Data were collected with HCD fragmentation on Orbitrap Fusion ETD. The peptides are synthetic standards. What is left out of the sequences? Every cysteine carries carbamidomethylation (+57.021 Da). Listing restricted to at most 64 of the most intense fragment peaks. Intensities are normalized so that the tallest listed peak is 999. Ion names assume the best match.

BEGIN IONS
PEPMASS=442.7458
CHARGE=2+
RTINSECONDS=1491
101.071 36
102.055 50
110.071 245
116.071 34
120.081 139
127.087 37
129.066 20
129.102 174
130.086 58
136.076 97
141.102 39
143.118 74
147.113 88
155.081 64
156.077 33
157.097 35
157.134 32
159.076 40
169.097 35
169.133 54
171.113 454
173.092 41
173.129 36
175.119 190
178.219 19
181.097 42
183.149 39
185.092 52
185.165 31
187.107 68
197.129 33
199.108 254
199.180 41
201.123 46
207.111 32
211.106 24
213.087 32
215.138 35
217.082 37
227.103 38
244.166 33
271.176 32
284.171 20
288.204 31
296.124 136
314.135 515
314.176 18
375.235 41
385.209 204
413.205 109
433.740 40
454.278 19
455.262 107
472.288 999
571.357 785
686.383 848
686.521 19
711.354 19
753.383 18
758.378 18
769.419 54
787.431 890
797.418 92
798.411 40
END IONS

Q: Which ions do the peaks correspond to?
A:
157.097	PS-CO internal
169.133	VP-CO internal
171.113	a2
173.129	SI-CO internal
175.119	y1
181.097	b2-H2O
185.092	PS internal
197.129	VP internal
199.108	b2
201.123	SI internal
217.082	TD internal
271.176	y2-NH3
288.204	y2
296.124	b3-H2O
314.135	b3
375.235	y3
385.209	a4
413.205	b4
433.740	precursor-H2O(2+)
454.278	y4-H2O
455.262	y4-NH3
472.288	y4
571.357	y5
686.383	y6
769.419	y7-H2O
787.431	y7

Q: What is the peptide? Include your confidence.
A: PTDVPSIR
ID confidence: confident, 99%

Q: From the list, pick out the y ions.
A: y1, y2, y3, y4, y5, y6 and y7.

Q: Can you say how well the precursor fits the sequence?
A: m/z (calc) = 442.7454; error = +0.8 ppm.